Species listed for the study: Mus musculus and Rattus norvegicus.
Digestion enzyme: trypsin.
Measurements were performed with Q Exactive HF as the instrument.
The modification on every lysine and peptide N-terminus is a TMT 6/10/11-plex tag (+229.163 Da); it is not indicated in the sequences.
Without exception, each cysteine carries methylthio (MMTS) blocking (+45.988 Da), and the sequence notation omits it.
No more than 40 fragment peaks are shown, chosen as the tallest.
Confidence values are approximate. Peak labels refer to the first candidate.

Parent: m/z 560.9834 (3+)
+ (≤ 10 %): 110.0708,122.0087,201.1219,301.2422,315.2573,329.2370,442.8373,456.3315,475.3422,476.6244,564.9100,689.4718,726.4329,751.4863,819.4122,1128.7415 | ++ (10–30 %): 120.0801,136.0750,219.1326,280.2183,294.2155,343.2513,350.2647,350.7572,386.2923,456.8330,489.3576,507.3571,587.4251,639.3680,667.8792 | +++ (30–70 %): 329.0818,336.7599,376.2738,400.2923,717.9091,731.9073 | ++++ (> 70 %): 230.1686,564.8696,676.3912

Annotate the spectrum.
y2 +LS 219.1326
b1 +K 587.4251
b1(2+) 294.2155
b2(2+) +I 350.7572
b3(2+) +V 400.2923
b4(2+) +I 456.8330
b5(2+) +T 507.3571
b6 +D 1128.7415
b6(2+) 564.8696
b7(2+) +C 639.3680
b8(2+) +G 667.8792
b9(2+) +Q 731.9073
y2-H2O 201.1219
whole tag 230.1686

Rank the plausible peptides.
KIVITDCGQLS - very high, 99%

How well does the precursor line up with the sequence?
The theoretical m/z is 560.9858, which gives an error of -4.3 ppm.

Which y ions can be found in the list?
y2.

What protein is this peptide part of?
Peptidyl-prolyl cis-trans isomerase F, mitochondrial (Ppif, Q99KR7, Mus musculus), residues 196 to 206 (other genes whose proteins hold it: 1).

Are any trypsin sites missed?
Count: 1. Location: after K1.